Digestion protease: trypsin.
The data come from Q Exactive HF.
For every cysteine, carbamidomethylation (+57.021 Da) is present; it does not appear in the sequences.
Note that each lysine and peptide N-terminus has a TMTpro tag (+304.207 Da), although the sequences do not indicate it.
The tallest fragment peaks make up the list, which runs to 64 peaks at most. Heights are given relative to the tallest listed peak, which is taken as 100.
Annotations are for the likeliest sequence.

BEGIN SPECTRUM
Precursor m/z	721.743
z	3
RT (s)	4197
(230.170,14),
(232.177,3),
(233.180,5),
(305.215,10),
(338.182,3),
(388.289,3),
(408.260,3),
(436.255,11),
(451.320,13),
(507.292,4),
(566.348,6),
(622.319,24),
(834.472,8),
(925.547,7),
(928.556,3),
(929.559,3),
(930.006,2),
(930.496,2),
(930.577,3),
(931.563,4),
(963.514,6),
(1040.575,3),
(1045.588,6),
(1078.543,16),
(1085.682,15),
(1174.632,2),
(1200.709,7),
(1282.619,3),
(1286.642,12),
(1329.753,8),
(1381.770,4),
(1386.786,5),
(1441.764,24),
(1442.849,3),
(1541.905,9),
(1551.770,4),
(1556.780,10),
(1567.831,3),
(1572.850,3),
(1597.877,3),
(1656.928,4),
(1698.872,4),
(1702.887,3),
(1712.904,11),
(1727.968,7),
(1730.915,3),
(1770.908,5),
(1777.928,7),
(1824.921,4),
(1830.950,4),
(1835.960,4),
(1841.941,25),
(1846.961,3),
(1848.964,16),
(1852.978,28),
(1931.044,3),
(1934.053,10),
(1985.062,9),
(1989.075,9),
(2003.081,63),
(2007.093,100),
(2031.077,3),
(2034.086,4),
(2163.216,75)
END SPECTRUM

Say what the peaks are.
mz,ion
451.32,y1 +K
566.35,y2 +D
1085.68,y4 +SK
1200.71,y5 +D
1329.75,y6 +E
1541.91,y8 +VL
1656.93,y9 +D
1727.97,y10 +A
436.26,b1 +M
507.29,b2 +A
622.32,b3 +D
834.47,b5 +VL
963.51,b6 +E
1078.54,b7 +D
1597.88,b9 +SK
1712.90,b10 +D
408.26,a1
2163.22,p
305.22,tag ion

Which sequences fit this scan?
MADVLEDSKDK
Certainty: 0.99
Other contenders: none

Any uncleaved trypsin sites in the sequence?
Missed cleavages: 1; C-terminal to K9.